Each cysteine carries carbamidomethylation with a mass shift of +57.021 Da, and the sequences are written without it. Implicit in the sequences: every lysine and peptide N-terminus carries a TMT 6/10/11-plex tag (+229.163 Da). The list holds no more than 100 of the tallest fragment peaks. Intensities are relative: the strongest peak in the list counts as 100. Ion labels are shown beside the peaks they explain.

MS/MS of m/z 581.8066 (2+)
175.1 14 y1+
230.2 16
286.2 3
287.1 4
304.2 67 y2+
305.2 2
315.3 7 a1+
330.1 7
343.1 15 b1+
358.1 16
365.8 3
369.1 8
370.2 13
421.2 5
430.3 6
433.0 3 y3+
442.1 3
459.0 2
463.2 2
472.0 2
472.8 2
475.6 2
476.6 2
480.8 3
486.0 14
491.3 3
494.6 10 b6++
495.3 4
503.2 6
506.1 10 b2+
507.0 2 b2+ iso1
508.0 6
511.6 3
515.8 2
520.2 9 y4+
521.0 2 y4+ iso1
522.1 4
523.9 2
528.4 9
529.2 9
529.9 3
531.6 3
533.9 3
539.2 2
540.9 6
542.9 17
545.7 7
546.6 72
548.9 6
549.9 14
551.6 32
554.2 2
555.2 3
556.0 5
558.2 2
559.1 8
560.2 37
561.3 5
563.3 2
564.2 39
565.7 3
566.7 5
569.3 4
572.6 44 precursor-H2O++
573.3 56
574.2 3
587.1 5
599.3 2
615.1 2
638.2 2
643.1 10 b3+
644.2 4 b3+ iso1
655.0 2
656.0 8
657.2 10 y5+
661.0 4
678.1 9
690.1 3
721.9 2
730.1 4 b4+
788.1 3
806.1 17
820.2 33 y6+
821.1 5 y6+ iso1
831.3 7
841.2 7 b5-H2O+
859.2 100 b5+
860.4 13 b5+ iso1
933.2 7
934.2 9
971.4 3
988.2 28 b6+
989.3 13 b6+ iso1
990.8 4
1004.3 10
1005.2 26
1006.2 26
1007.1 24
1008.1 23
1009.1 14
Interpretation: IYHSEER (confidence 95%)
Mods: only the fixed ones | Elemental formula: C48[13C]4H80N13[15N]O16 | Error: +0.4 ppm | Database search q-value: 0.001 | Source protein: Secretogranin-1 (Chgb, P16014) | Taxon: Mus musculus

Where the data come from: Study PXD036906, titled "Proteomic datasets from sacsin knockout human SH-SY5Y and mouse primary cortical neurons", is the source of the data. Sampled organism(s): Mus musculus. Proteins were digested with trypsin. Precursors were fragmented using CID. Fragment masses are of low resolution, good to about 0.5 m/z.